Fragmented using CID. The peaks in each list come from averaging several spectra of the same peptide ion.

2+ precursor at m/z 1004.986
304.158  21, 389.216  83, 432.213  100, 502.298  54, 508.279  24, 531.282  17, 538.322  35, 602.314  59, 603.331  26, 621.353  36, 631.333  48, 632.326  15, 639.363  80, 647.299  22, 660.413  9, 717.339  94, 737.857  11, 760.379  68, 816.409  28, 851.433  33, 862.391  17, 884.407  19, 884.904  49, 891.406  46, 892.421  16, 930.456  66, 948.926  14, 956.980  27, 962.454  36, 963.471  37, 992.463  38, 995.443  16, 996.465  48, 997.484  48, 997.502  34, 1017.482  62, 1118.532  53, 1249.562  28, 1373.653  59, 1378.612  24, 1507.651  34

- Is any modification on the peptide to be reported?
  None to report.

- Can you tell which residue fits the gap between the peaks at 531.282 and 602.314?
  The spacing of 71.032 matches alanine (A), whose residue mass is 71.037.

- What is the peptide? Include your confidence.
  LQFIEEMTSNVDAVQER
P(correct): 0.99

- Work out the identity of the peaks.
    432.213 y3
  717.339 y6
  389.216 b3
  760.379 b6
  930.456 y8
  1017.482 y9
  602.314 y5
  502.298 b4
  1118.532 y10
  996.465 precursor-NH3(2+)
  631.333 b5
  891.406 b7
  992.463 b8
  1507.651 y13
  1249.562 y11
  816.409 y7
  1378.612 y12
  304.158 y2
  884.407 y15(2+)
  531.282 y4
  892.421 b7 iso1
  632.326 b5 iso1

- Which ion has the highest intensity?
  The identity of the m/z 432.213 peak is y3: the last 3 residues (QER), charge 1+.

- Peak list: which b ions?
  b3, b4, b5, b6, b7 and b8.